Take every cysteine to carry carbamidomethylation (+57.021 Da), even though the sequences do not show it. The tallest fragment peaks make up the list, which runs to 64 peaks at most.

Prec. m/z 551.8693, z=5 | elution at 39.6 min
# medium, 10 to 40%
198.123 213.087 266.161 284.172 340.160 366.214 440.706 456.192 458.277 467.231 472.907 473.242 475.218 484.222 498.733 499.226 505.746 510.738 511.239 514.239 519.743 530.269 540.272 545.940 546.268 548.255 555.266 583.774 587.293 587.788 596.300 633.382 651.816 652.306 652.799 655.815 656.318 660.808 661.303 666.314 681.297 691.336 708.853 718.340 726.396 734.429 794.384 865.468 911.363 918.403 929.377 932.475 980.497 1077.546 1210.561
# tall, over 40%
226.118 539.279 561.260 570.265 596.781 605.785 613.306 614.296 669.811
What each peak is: 284.17 y2 | 633.38 y5 | 734.43 y6 | 865.47 y7 | 980.50 y8 | 1077.55 y9 | 539.28 y9^2 | 596.30 y10^2 | 708.85 y12^2 | 472.91 y12^3 | 555.27 b5 | 440.71 b8^2 | 484.22 b9^2 | 519.74 b10^2 | 570.27 b11^2 | 1210.56 b12 | 605.79 b12^2 | 669.81 b13^2 | 718.34 b14^2 | 266.16 y2-18 | 530.27 y9-18^2 | 587.29 y10-18^2 | 587.79 y10-17^2 | 651.82 y11-17^2 | 475.22 b9-18^2 | 510.74 b10-18^2 | 561.26 b11-18^2 | 596.78 b12-18^2 | 660.81 b13-18^2 | 661.30 b13-17^2 | 198.12 internal-QP-28 | 213.09 internal-PD | 226.12 internal-QP | 340.16 internal-PQN | 473.24 y12^3 13C | 511.24 b10-18^2 13C
Call: GNFHVSTHSATAQPQNPDMTHVIHK picked at isotope +1
Assignment confidence: good
PTMs: none | Formula: C118H180N38O37S | Backbone bonds with an ion: 15 of 24 | From protein: Endoplasmic reticulum-Golgi intermediate compartment protein 1 (ERGIC1, Q969X5) | Precursor neutral mass: 2754.310 Da (M+1 peak)

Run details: The sample material stems from Homo sapiens. Sample conditions: strain: HCA2-hTert; material: primary fibroblasts; genotype: ATG7 knockout; treatment: heavy SILAC labeling (13C6 Arg, 13C6 Lys); time: 2 days of labeling; medium: SILAC MEM with 15% dialyzed FBS; setting: confluent quiescent culture. Dissociation method: HCD.